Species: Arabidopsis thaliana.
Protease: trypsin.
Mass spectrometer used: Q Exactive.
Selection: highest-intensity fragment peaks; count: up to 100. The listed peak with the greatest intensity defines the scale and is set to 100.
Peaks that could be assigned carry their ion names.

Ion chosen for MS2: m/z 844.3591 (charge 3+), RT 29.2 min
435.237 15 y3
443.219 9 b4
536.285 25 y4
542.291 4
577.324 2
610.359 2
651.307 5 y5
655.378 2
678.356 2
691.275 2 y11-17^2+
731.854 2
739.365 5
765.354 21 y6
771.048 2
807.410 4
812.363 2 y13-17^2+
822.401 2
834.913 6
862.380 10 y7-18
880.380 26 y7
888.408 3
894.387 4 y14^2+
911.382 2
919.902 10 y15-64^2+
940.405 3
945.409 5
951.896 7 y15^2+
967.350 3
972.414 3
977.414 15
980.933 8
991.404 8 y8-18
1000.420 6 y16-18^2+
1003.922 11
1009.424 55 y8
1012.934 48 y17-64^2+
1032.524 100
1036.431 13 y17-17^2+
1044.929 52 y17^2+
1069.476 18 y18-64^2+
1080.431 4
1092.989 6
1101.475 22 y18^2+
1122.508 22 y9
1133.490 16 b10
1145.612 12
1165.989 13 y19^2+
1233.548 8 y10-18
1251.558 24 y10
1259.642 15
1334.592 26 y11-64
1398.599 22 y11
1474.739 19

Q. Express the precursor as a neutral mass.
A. From (m/z − 1.00728) × 3 we get 2530.055 Da.

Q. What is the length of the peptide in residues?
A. Length: 21 residues.

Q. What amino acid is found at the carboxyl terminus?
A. Arginine (R)

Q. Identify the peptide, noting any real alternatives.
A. AEEIADDM[Oxidation]NKM[Oxidation]ELEDNDTPYR, probability 99%

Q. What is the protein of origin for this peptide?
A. Protein TIC 56, chloroplastic (TIC56, Q7Y1W1), residues 133 to 153 (other genes whose proteins hold it: 2).

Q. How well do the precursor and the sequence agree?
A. The deviation from the calculated m/z of 844.3565 is +3.1 ppm.